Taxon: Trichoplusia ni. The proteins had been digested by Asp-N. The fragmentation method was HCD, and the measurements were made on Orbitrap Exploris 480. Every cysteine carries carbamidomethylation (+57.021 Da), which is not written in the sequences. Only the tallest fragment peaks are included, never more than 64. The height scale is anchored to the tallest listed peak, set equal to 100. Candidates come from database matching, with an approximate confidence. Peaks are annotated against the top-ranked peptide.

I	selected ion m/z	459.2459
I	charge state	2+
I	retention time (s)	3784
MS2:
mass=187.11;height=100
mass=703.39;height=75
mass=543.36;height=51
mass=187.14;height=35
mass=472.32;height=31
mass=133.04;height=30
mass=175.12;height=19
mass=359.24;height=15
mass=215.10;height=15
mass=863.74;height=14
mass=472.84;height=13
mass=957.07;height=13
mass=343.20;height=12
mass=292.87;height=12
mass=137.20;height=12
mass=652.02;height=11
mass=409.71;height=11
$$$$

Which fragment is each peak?
  175.12 y(1)
  359.24 y(3)
  472.32 y(4)
  543.36 y(5)
  703.39 y(6)
  215.10 b(2)
  187.11 a(2)
  133.04 immonium C(cam)

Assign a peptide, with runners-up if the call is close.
{"DVCALLAR": "very strong"}

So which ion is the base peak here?
Ion a(2) is the peak at m/z 187.11: the first 2 residues (DV), charge 1+, minus CO.

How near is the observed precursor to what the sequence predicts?
We calculate m/z 459.2473, so the error is -3.0 ppm.

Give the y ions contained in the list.
y1, y3, y4, y5 and y6.